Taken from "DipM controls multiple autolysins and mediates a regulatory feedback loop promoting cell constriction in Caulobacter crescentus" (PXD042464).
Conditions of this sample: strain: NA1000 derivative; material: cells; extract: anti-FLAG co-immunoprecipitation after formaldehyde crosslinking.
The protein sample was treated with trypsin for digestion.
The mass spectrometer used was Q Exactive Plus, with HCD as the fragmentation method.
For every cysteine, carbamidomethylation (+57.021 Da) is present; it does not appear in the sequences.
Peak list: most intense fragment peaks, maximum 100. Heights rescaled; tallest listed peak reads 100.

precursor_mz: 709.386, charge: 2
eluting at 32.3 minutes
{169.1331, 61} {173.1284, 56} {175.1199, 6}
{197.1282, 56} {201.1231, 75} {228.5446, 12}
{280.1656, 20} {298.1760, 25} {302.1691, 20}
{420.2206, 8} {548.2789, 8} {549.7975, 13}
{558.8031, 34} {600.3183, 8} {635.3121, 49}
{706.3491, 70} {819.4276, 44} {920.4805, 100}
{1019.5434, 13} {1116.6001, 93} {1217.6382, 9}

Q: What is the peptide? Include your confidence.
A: SLTPVTLASQSSAR - 99%

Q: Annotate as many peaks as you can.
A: 169.1331 internal PV-CO, 173.1284 a2, 175.1199 y1, 197.1282 internal PV, 201.1231 b2, 280.1656 internal TPV-H2O, 298.1760 internal TPV, 302.1691 b3, 420.2206 y4, 548.2789 y5, 549.7975 y11-H2O^2, 558.8031 y11^2, 600.3183 y12-H2O^2, 635.3121 y6, 706.3491 y7, 819.4276 y8, 920.4805 y9, 1019.5434 y10, 1116.6001 y11, 1217.6382 y12